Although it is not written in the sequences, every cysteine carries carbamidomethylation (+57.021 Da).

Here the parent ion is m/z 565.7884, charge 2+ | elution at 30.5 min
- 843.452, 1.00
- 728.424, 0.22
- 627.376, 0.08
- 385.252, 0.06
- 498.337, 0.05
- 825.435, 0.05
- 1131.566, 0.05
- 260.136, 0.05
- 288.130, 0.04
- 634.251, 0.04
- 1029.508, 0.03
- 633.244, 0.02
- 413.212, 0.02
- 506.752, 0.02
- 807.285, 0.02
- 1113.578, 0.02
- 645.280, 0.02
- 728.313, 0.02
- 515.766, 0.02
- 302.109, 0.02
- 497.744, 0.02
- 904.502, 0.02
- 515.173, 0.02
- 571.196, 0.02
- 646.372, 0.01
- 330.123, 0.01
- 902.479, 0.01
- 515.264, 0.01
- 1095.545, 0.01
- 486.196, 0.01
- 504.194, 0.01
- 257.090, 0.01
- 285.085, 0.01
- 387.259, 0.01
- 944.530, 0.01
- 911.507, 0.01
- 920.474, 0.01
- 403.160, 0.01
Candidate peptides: {"TWDTELPLR": "99%"}
Modified residues: none; Calculated mass: 1129.5768 Da; Share of listed intensity explained: 82%; Bonds covered: 6 of 8; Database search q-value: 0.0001; Protein match: Methyltransferase type 11 domain-containing protein (PDIGIT_LOCUS2448, A0A9W4U6T9); Precursor neutral mass: 1129.562 Da; Order not shown by the fragments: P7-R9
Peaks accounted for: y3 385.252, y4 498.337, y5 627.376, y6 728.424, y7 843.452, y8 1029.508, y8(2+) 515.264, b2 288.130, b3 403.160, b4 504.194, b5 633.244, y7-H2O 825.435, y8-NH3(2+) 506.752, b4-H2O 486.196, b6-H2O 728.313, a2 260.136, int WD 302.109

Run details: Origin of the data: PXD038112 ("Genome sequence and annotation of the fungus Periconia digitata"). Species of origin: Periconia digitata. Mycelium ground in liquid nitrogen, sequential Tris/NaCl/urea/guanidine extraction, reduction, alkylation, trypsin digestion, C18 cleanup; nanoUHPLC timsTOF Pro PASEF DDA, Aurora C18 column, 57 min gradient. Conditions of this sample: strain: Y3 (CNCM I-4278); material: mycelium. Peptides were produced with trypsin as the protease. Instrument = timsTOF Pro.